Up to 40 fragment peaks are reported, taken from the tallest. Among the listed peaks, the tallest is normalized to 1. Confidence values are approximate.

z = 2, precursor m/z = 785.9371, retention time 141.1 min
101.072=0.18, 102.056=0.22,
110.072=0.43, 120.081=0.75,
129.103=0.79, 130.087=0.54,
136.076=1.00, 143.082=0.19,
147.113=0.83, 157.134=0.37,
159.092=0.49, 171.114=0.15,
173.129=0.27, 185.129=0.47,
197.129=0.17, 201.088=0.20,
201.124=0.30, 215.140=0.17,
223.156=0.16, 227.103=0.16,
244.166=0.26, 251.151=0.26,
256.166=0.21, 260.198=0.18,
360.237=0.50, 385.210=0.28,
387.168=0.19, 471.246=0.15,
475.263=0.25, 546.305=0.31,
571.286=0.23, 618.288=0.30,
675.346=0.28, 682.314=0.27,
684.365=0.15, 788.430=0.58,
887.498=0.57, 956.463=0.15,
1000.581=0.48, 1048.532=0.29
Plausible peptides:
1) ALAEWLVLEAN[Deamidated]GRK [confident]
PTMs: deamidation on N11
Formula: C71H115N19O21
Theoretical neutral mass: 1569.8515 Da
Cleavages seen: 11 of 13
Protein's organism: Homo sapiens
Measured neutral mass: 1569.860 Da
Residues whose order the peaks leave open: A1-L2, G12-R13
Labelled peaks:
- 147.11: y1
- 129.10: y1-H2O
- 788.43: y7
- 887.50: y8
- 130.09: y1-NH3
- 360.24: y3
- 159.09: immonium W
- 1000.58: y9
- 185.13: b2
- 157.13: a2
- 546.31: y5
- 675.35: y6
- 385.21: b4
- 475.26: y4
- 571.29: b5
- 102.06: immonium E
- 256.17: b3
- 201.09: AE internal
- 387.17: AEW internal

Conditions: The material is from Homo sapiens. Experimental condition: method: Q Exactive, LC-MS/MS. Enzyme used for proteolysis: trypsin. Fragmentation type: HCD.